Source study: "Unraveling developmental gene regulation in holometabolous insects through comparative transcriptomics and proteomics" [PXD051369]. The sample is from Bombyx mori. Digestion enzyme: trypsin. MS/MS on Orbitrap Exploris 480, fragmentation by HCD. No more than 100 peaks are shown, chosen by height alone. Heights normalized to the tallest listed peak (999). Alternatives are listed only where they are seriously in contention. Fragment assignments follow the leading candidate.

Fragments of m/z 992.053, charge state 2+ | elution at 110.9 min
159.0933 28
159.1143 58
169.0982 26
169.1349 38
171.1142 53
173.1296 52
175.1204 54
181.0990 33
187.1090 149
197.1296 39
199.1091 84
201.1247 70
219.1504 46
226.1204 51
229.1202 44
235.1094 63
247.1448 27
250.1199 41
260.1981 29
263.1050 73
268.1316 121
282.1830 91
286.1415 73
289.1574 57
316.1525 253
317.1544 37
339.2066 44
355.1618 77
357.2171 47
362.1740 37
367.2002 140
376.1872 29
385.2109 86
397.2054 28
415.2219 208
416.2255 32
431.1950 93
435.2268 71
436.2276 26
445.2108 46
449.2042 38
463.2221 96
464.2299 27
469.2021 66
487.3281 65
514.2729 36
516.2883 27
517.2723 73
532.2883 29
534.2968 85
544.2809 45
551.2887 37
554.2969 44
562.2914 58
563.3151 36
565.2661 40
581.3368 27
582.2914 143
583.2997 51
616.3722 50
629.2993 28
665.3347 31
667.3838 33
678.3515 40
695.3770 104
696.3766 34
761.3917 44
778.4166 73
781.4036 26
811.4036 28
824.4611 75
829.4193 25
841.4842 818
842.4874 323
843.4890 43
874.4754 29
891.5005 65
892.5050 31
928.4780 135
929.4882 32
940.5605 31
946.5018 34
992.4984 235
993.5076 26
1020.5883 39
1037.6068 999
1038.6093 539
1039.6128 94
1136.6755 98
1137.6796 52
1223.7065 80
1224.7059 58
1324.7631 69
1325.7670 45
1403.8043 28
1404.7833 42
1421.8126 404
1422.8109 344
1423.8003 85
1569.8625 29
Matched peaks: 260.1981 [y2 +IK], 487.3281 [y4 +NL], 616.3722 [y5 +E], 841.4842 [y7 +PQ], 940.5605 [y8 +V], 1037.6068 [y9 +P], 1136.6755 [y10 +V], 1223.7065 [y11 +S], 1324.7631 [y12 +T], 1421.8126 [y13 +P], 187.1090 [b2 +VS], 415.2219 [b4 +LD], 562.2914 [b5 +F], 946.5018 [b9], 824.4611 [y7-NH3], 1020.5883 [y9-NH3], 1403.8043 [y13-H2O], 1404.7833 [y13-NH3], 169.0982 [b2-H2O], 282.1830 [b3-H2O], 544.2809 [b5-H2O], 829.4193 [b8-H2O], 928.4780 [b9-H2O], 159.1143 [a2], 534.2968 [a5], 169.1349 [int(VP-CO)], 171.1142 [int(PT-CO)], 173.1296 [int(SL-CO)], 181.0990 [int(PT-H2O)], 197.1296 [int(VP)], 199.1091 [int(PT)], 201.1247 [int(SL)], 226.1204 [int(PQ)], 229.1202 [int(LD)], 235.1094 [int(DF-CO)], 263.1050 [int(DF)], 268.1316 [int(PTS-H2O)], 286.1415 [int(PTS)], 316.1525 [int(SLD)], 355.1618 [int(PQE)], 376.1872 [int(LDF)], 385.2109 [int(PTSV)], 463.2221 [int(SLDF)], 551.2887 [int(PVPQE)], 581.3368 [int(PTSVPV)], 582.2914 [int(PQENL)], 665.3347 [int(PVPQEN)], 695.3770 [int(PQENLI)], 317.1544 [int(SLD) iso1], 416.2255 [b4 iso1], 464.2299 [int(SLDF) iso1], 583.2997 [int(PQENL) iso1], 696.3766 [int(PQENLI) iso1], 842.4874 [y7 iso1], 843.4890 [y7 iso2], 929.4882 [b9-H2O iso1], 1038.6093 [y9 iso1], 1039.6128 [y9 iso2], 1137.6796 [y10 iso1], 1224.7059 [y11 iso1], 1325.7670 [y12 iso1], 1422.8109 [y13 iso1]
Proposed sequence: VSLDFPTSVPVPQENLIK 99%
Modifications: none | Calculated monoisotopic mass: 1982.0724 Da | Backbone bonds with an ion: 12 of 17 | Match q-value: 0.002 | Specificity: one end was not made by the enzyme | Order not shown by the fragments: V1-S2, L3-D4, P12-Q13, N15-L16, I17-K18